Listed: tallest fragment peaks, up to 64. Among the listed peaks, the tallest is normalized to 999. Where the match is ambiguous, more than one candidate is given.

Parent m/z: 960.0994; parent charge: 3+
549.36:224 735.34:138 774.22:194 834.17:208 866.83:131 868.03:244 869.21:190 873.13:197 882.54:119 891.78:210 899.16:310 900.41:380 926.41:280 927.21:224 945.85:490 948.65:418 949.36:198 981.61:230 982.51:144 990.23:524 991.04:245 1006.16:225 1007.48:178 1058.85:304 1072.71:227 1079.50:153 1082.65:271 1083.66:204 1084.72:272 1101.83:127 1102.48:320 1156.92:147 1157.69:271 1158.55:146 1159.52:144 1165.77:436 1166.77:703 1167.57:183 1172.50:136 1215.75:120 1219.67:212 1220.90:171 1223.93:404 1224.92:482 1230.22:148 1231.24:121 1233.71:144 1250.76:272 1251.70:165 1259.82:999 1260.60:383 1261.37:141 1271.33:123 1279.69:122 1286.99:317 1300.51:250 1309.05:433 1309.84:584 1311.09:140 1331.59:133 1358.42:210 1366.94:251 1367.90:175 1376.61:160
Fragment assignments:
549.36 y4
981.61 y8
1082.65 y9
1219.67 y10
990.23 y17^2
1058.85 y18^2
1102.48 y19^2
1166.77 y20^2
1223.93 y21^2
1259.82 y22^2
1309.05 y23^2
900.41 b8
1331.59 b12
899.16 b16^2
949.36 b17^2
1006.16 b18^2
1079.50 b19^2
1165.77 b21^2
1230.22 b22^2
1286.99 b23^2
1366.94 b24^2
735.34 y19^3 or a7
774.22 b14^2 or y13^2
982.51 y8 isotope
1083.66 y9 isotope
Best candidate: TC(cam)VADESHAGC(pam)EKSLHTLFGDELC(cam)K
Assignment confidence: 0.70

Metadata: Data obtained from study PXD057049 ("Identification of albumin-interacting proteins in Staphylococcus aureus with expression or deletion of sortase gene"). Species sampled: Staphylococcus aureus. Enzyme: trypsin. The measurements used LTQ Orbitrap Elite as the mass spectrometer and CID for fragmentation. Expect fragment mass errors of up to 0.5 m/z.